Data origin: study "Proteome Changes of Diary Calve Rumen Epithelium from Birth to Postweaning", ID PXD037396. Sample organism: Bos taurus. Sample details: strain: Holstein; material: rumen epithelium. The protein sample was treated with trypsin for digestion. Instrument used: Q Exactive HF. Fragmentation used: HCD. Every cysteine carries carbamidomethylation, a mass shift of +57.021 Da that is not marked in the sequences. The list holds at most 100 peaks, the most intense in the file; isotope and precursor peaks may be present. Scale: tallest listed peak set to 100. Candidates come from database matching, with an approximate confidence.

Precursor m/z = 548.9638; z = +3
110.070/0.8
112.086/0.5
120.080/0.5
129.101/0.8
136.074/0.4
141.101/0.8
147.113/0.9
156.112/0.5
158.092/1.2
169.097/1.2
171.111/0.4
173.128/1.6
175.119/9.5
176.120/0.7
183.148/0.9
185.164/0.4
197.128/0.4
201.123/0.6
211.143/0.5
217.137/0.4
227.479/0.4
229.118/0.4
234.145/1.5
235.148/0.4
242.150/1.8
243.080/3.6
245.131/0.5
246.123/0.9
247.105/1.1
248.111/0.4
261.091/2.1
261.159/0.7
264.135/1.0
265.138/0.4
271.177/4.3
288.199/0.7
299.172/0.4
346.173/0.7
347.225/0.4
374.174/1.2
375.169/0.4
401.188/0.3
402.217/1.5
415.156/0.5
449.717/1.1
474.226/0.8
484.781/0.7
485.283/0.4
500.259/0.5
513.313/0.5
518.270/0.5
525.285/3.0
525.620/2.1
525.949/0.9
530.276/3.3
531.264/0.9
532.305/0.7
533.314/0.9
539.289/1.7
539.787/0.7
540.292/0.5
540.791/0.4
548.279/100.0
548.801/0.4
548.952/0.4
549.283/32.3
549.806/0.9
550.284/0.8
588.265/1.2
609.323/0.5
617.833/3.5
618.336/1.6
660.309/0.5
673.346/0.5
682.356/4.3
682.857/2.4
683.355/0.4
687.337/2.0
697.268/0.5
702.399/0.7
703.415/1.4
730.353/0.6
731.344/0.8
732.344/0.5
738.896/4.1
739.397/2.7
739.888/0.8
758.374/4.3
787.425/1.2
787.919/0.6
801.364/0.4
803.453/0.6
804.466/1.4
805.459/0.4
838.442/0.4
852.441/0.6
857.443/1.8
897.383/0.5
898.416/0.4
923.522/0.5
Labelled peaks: 110.070 is immonium H, 112.086 is immonium R-NH3, 141.101 is a2, 158.092 is y1-NH3, 169.097 is b2, 175.119 is y1, 176.120 is y1 iso1, 271.177 is y2-NH3, 288.199 is y2, 484.781 is y8++, 485.283 is y8++ iso1, 513.313 is y4, 525.285 is y13+++, 525.620 is y13+++ iso1, 530.276 is b5-H2O, 609.323 is y10-NH3++, 617.833 is y10++, 618.336 is y10++ iso1, 673.346 is y11-H2O++, 682.356 is y11++, 682.857 is y11++ iso1, 683.355 is y11++ iso2, 738.896 is y12++, 739.397 is y12++ iso1, 787.425 is y13++
ID: APLEHELGREPQLR
Match probability: 0.99
Competing matches: none in contention
Modifications: none; Molecular formula: C71H117N23O22; Precursor error: -2.9 ppm; Bond coverage: 8 of 13; Protein: Chloride intracellular channel protein 3 (CLIC3, A6QL90); Taxon: Bos taurus; Precursor neutral mass: 1643.870 Da; Stretches of unproven order: H5-E6, L7-E10, P11-Q12